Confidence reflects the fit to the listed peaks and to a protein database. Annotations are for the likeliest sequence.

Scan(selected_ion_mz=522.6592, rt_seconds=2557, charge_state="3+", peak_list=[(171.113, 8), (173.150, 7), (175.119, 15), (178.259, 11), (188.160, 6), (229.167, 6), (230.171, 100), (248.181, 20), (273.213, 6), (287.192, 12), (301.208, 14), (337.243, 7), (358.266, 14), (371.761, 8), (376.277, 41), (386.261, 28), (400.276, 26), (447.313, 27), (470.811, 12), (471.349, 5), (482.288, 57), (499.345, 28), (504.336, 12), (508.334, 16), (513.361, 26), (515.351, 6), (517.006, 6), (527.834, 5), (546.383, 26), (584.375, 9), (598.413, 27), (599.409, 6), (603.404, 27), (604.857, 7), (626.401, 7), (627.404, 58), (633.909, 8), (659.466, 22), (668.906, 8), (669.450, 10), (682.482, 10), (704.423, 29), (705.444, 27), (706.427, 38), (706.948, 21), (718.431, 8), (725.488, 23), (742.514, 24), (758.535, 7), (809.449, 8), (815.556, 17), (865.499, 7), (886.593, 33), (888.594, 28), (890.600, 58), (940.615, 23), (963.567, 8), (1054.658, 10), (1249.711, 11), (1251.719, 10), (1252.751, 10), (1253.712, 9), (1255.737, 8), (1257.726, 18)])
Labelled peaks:
  230.171 cleaved tag
  482.288 b4^2
  376.277 y1
  603.404 y3
  358.266 y1-H2O
  504.336 y2
  963.567 b4
  718.431 y4
  865.499 y5
Match: [TMT6plex]-NK[TMT6plex]FDVQK[TMT6plex] [0.90]
Modifications: a TMT 6/10/11-plex tag on the N-terminus, a TMT 6/10/11-plex tag on K2 and a TMT 6/10/11-plex tag on K7 | Theoretical neutral mass: 1564.9546 Da | Precursor mass error: +0.8 ppm | Share of listed intensity explained: 23% | Source protein: HBS1-like protein (Hbs1l, A0A8C2N341) | Taxon: Cricetulus griseus | Measured neutral mass: 1564.956 Da

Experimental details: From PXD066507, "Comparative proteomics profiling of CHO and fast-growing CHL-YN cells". The sample was obtained from Cricetulus griseus. Conditions of this sample: tmt channels: CHO-K1-IgG cells, CHL-YN-IgG cells, lung tissue (triplicates); fraction: 24. Digested with trypsin. The measurements used Orbitrap Fusion Lumos as the mass spectrometer and HCD for fragmentation.